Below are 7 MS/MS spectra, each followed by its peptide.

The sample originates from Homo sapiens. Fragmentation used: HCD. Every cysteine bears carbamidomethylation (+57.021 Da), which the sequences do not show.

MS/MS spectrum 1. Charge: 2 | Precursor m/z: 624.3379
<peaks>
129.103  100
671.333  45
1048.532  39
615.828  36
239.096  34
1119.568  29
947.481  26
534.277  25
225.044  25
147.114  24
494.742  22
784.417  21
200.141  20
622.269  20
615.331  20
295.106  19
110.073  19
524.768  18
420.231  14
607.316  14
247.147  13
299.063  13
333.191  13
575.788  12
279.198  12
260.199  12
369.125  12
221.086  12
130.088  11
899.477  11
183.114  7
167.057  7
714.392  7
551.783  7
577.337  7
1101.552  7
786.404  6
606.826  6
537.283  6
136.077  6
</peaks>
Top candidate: KATYIHNCLK
Estimated probability: 99%
Share of listed intensity explained: 68%
Observed mass: 1246.661 Da
Peak annotations:
* 147.114 = y1 +K
* 260.199 = y2 +L
* 420.231 = y3 +C
* 534.277 = y4 +N
* 671.333 = y5 +H
* 784.417 = y6 +I
* 947.481 = y7 +Y
* 1048.532 = y8 +T
* 524.768 = y8²⁺
* 1119.568 = y9 +A
* 200.141 = b2 +KA
* 577.337 = b5 +TYI
* 714.392 = b6 +H
* 494.742 = b8²⁺ +NC
* 1101.552 = b9 +L
* 129.103 = y1-H2O
* 130.088 = y1-NH3
* 183.114 = b2-NH3
* 615.331 = prec-H2O²⁺
* 615.828 = prec-NH3²⁺
* 110.073 = immonium H
* 136.077 = immonium Y

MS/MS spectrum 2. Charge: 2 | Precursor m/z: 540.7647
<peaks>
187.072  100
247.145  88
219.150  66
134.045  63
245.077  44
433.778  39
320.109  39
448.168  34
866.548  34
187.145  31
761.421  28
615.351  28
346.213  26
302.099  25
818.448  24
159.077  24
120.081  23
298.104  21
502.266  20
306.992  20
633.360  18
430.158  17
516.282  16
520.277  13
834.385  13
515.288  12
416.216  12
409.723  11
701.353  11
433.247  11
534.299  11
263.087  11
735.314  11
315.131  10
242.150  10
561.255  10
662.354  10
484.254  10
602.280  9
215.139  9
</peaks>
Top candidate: FVVSSLQGED
Estimated probability: 99%
Share of listed intensity explained: 76%
Observed mass: 1079.515 Da
Peak annotations:
* 134.045 = y1 +D
* 263.087 = y2 +E
* 320.109 = y3 +G
* 448.168 = y4 +Q
* 561.255 = y5 +L
* 735.314 = y7 +SS
* 834.385 = y8 +V
* 247.145 = b2 +FV
* 346.213 = b3 +V
* 433.247 = b4 +S
* 520.277 = b5 +S
* 633.360 = b6 +L
* 761.421 = b7 +Q
* 818.448 = b8 +G
* 245.077 = y2-H2O
* 302.099 = y3-H2O
* 430.158 = y4-H2O
* 502.266 = b5-H2O
* 615.351 = b6-H2O
* 219.150 = a2
* 159.077 = int GE-CO
* 187.072 = int GE
* 242.150 = int LQ
* 315.131 = int QGE
* 416.216 = int SSLQ
* 120.081 = immonium F

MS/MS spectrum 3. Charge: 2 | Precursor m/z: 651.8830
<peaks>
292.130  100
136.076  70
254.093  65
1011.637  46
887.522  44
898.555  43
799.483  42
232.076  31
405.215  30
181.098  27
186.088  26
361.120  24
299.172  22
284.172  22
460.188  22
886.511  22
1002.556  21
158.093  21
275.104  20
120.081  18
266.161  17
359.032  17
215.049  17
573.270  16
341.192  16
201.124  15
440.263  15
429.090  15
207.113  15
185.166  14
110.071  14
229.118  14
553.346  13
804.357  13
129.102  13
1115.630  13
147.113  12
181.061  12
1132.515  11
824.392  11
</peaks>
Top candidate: YQIVFVLVGHK
Estimated probability: 99%
Share of listed intensity explained: 49%
Observed mass: 1301.751 Da
Peak annotations:
* 147.113 = y1 +K
* 284.172 = y2 +H
* 341.192 = y3 +G
* 440.263 = y4 +V
* 553.346 = y5 +L
* 799.483 = y7 +FV
* 898.555 = y8 +V
* 1011.637 = y9 +I
* 292.130 = b2 +YQ
* 405.215 = b3 +I
* 129.102 = y1-H2O
* 266.161 = y2-H2O
* 275.104 = b2-NH3
* 110.071 = immonium H
* 120.081 = immonium F
* 136.076 = immonium Y

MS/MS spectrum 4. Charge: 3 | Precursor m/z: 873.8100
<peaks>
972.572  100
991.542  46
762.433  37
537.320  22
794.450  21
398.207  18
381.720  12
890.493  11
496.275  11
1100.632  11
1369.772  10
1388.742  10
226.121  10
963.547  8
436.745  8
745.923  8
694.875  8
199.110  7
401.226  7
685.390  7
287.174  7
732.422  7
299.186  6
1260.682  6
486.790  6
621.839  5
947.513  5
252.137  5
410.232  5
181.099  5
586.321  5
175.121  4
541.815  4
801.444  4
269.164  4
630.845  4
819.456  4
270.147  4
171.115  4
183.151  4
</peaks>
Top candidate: (ac)-GRAARPTPAASATPTAQPLPQPPAPR
Estimated probability: 90%
Share of listed intensity explained: 60%
Observed mass: 2618.408 Da
Peak annotations:
* 175.121 = y1 +R
* 537.320 = y5
* 269.164 = y5²⁺
* 762.433 = y7 +PQ
* 381.720 = y7²⁺
* 972.572 = y9 +PL
* 486.790 = y9²⁺
* 1100.632 = y10 +Q
* 1369.772 = y13 +PTA
* 685.390 = y13²⁺
* 496.275 = b10²⁺
* 299.186 = a3
* 171.115 = int PT-CO
* 181.099 = int PT-H2O
* 199.110 = int PT
* 226.121 = int QP
* 252.137 = int TPA-H2O
* 270.147 = int TPA
* 398.207 = int PTAQ

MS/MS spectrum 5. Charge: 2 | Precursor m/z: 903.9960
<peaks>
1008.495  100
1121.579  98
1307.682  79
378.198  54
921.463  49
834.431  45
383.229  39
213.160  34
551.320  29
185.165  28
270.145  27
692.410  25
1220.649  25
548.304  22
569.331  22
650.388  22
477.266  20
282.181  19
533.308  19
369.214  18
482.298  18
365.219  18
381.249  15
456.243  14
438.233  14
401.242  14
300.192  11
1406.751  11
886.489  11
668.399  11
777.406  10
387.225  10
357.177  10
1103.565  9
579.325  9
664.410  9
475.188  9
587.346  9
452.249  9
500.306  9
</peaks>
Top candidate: IVSTVSVLSSGTQAVSGSK
Estimated probability: 99%
Share of listed intensity explained: 74%
Observed mass: 1805.977 Da
Peak annotations:
* 378.198 = y4
* 477.266 = y5 +V
* 548.304 = y6 +A
* 777.406 = y8 +TQ
* 834.431 = y9 +G
* 921.463 = y10 +S
* 1008.495 = y11 +S
* 1121.579 = y12 +L
* 1220.649 = y13 +V
* 1307.682 = y14 +S
* 1406.751 = y15 +V
* 213.160 = b2 +IV
* 300.192 = b3 +S
* 401.242 = b4 +T
* 500.306 = b5 +V
* 587.346 = b6 +S
* 1103.565 = y12-H2O
* 282.181 = b3-H2O
* 383.229 = b4-H2O
* 482.298 = b5-H2O
* 569.331 = b6-H2O
* 668.399 = b7-H2O
* 185.165 = a2
* 387.225 = int VSTV

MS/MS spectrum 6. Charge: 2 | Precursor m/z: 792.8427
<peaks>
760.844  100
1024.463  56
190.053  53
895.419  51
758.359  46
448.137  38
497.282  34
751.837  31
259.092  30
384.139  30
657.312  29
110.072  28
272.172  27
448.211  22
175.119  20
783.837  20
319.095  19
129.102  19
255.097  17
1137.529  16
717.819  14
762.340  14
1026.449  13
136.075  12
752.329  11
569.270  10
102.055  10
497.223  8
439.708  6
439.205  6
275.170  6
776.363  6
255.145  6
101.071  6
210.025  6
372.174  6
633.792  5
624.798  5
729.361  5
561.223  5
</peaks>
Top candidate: (ac)-M(ox)EEIEHTCPQPR
Estimated probability: 99%
Share of listed intensity explained: 84%
Observed mass: 1583.671 Da
Peak annotations:
* 175.119 = y1 +R
* 272.172 = y2 +P
* 497.282 = y4 +PQ
* 657.312 = y5 +C
* 758.359 = y6 +T
* 895.419 = y7 +H
* 448.211 = y7²⁺
* 1024.463 = y8 +E
* 1137.529 = y9 +I
* 569.270 = y9²⁺
* 633.792 = y10²⁺ +E
* 190.053 = b1 +(ac)-M(ox)
* 319.095 = b2 +E
* 448.137 = b3 +E
* 561.223 = b4 +I
* 255.145 = y2-NH3
* 439.205 = y7-H2O²⁺
* 624.798 = y10-H2O²⁺
* 255.097 = b2-CH4SO
* 384.139 = b3-CH4SO
* 497.223 = b4-CH4SO
* 760.844 = prec-CH4SO²⁺
* 783.837 = prec-H2O²⁺
* 259.092 = int EE
* 372.174 = int EEI
* 101.071 = immonium Q
* 102.055 = immonium E
* 110.072 = immonium H
* 439.708 = y7-H2O²⁺ isotope

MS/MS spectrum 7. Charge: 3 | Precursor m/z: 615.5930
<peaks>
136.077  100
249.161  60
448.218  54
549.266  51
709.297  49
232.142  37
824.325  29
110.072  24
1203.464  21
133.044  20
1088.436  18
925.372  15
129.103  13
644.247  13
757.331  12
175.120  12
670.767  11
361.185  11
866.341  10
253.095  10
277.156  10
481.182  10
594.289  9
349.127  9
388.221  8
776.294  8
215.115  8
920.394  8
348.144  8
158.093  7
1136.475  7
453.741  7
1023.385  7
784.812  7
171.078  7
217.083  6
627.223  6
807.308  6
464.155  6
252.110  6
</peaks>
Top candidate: LYNNHN(deam)YTDCTSEGR
Estimated probability: 98%
Share of listed intensity explained: 86%
Observed mass: 1843.757 Da
Peak annotations:
* 175.120 = y1 +R
* 232.142 = y2 +G
* 361.185 = y3 +E
* 448.218 = y4 +S
* 549.266 = y5 +T
* 709.297 = y6 +C
* 824.325 = y7 +D
* 925.372 = y8 +T
* 1088.436 = y9 +Y
* 1203.464 = y10 +N(deam)
* 670.767 = y11²⁺ +H
* 784.812 = y13²⁺ +NN
* 866.341 = y14²⁺ +Y
* 277.156 = b2 +LY
* 757.331 = b6
* 920.394 = b7 +Y
* 1136.475 = b9 +TD
* 158.093 = y1-NH3
* 215.115 = y2-NH3
* 776.294 = y13-NH3²⁺
* 249.161 = a2
* 217.083 = int TD
* 252.110 = int NH
* 253.095 = int HN(deam)
* 481.182 = int NNHN(deam)
* 110.072 = immonium H
* 133.044 = immonium C(cam)
* 136.077 = immonium Y